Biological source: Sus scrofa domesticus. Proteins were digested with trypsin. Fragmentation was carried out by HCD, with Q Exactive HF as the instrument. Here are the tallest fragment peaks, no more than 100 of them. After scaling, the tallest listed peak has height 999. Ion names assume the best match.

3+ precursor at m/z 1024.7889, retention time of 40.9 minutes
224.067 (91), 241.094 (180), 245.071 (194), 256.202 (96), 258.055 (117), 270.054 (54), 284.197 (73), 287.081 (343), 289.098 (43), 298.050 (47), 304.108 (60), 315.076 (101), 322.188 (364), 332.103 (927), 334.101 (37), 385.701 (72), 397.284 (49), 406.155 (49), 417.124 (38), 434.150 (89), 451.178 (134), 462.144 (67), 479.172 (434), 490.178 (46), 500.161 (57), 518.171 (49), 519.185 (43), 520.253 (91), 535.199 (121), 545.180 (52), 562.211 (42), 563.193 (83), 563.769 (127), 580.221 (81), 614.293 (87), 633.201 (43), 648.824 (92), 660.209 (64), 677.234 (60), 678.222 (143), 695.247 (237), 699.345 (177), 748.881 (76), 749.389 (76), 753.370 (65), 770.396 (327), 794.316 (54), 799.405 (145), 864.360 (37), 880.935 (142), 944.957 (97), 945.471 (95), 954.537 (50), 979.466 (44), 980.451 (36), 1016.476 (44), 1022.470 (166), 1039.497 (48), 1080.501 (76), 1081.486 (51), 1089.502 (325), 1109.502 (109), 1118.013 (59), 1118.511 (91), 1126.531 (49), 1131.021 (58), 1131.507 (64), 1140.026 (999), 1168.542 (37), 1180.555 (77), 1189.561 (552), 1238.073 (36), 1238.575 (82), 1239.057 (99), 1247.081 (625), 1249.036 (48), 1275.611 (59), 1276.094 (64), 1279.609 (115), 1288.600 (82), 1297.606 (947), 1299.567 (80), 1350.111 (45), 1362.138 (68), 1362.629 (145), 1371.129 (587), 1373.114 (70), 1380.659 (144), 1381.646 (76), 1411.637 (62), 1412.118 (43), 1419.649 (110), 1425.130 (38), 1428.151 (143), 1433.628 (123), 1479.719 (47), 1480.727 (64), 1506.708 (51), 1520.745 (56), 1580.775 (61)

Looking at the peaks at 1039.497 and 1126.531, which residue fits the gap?
It works out to 87.034, which fits serine (S) (residue mass 87.032).

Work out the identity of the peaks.
- y19++, 1140.026
- y22++, 1297.606
- b2, 332.103
- y21++, 1247.081
- y23++, 1371.129
- y20++, 1189.561
- b3, 479.172
- y2, 322.188
- y5, 770.396
- y18++, 1089.502
- b5, 695.247
- y12++, 699.345
- y8-NH3, 1022.470
- y23-NH3++, 1362.629
- y14++, 799.405
- y12-NH3, 1380.659
- y24++, 1428.151
- b5-NH3, 678.222
- y15++, 880.935
- a3, 451.178
- y9++, 563.769
- y11-NH3, 1279.609
- y24-NH3++, 1419.649
- y9-NH3, 1109.502
- b2-NH3, 315.076
- y16++, 944.957
- y11++, 648.824
- y8++, 520.253
- y4, 614.293
- b4-NH3, 563.193
- y22-H2O++, 1288.600
- y21-H2O++ 13C, 1238.575
- b4, 580.221
- y20-H2O++, 1180.555
- y13++, 748.881
- y13++ 13C, 749.389
- y18-H2O++, 1080.501
- y5++, 385.701
- y23-H2O++, 1362.138
- b3-NH3, 462.144
- y5-NH3, 753.370
- y13-NH3 13C, 1480.727
- y19-NH3++, 1131.507
- y14-NH3, 1580.775
- b5-H2O, 677.234
- a2, 304.108
- y19-H2O++, 1131.021
- b6, 794.316
- y9, 1126.531
- y8, 1039.497
- y13-NH3, 1479.719
- y17-NH3++, 1016.476
- int. C(+57.02)Q, 289.098
- int. TEC(+57.02)Q, 519.185
- b4-H2O, 562.211
- y21-H2O++, 1238.073

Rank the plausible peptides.
(+57.02)-C(+57.02)NFTDVTEC(+57.02)QYTVTGLSPGDRYEFR
Confidence: fairly confident

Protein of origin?
Titin (A0A480SN35), residues 22678 to 22702; it is shared, with other genes numbering 18.

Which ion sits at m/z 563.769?
That's y9++ at m/z 563.769, in other words the last 9 residues (SPGDRYEFR), charge 2+.